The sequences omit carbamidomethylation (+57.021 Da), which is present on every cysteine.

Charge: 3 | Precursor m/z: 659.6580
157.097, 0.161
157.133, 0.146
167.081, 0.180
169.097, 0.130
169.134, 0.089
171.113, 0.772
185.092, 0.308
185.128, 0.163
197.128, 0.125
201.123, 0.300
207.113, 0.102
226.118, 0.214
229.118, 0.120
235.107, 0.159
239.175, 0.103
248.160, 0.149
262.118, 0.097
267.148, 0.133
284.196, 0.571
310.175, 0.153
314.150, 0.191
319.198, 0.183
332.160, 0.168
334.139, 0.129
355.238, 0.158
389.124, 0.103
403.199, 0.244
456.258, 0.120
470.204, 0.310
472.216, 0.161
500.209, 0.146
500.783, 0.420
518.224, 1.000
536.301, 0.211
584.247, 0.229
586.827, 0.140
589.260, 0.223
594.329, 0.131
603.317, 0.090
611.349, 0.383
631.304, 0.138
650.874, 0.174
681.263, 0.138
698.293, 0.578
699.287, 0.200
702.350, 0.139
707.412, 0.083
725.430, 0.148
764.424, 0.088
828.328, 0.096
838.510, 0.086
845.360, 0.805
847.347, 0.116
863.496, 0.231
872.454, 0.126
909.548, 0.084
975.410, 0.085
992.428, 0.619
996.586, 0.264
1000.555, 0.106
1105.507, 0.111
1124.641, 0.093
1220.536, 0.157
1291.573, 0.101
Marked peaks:
* 310.175 = y_2 +YK
* 470.204 = y_3 +C
* 584.247 = y_4 +N
* 698.293 = y_5 +N
* 845.360 = y_6 +F
* 992.428 = y_7 +F
* 1105.507 = y_8 +I
* 1220.536 = y_9 +D
* 1291.573 = y_10 +A
* 171.113 = b_2 +AV
* 284.196 = b_3 +I
* 355.238 = b_4 +A
* 872.454 = b_9
* 681.263 = y_5-17
* 828.328 = y_6-17
* 975.410 = y_7-17
* 314.150 = internal PSF-18
* 332.160 = internal PSF
* 334.139 = internal FAD
* 389.124 = internal NNC
* 403.199 = internal APSF
* 518.224 = internal PSFAD
* 631.304 = internal PSFADI
Peptide call: AVIAPSFADIFFNNCYK (99%)
Mods: only the fixed ones; Formula: C93H133N21O25S; Calculated monoisotopic mass: 1975.9502 Da; Explained intensity: 51%; From protein: 3-isopropylmalate dehydratase small subunit (leuD, Q1LKH6); Residues: 106-122; Taxon: Cupriavidus metallidurans; Neutral mass: 1975.952 Da; Stretches of unproven order: A1-V2, P5-F7, Y16-K17

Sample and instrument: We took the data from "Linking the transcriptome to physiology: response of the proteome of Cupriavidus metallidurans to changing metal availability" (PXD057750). Sampled organism(s): Cupriavidus metallidurans CH34. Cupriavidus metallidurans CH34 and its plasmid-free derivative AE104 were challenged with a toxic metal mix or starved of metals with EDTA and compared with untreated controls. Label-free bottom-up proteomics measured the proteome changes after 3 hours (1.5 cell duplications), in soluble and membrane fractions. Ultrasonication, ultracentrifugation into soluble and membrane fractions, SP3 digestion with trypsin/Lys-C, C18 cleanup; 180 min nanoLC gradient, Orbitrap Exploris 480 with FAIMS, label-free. Experimental condition: medium: Tris-buffered mineral salt medium with sodium gluconate. enzyme=trypsin. The instrument in this experiment was Orbitrap Exploris 480; ions were fragmented by HCD.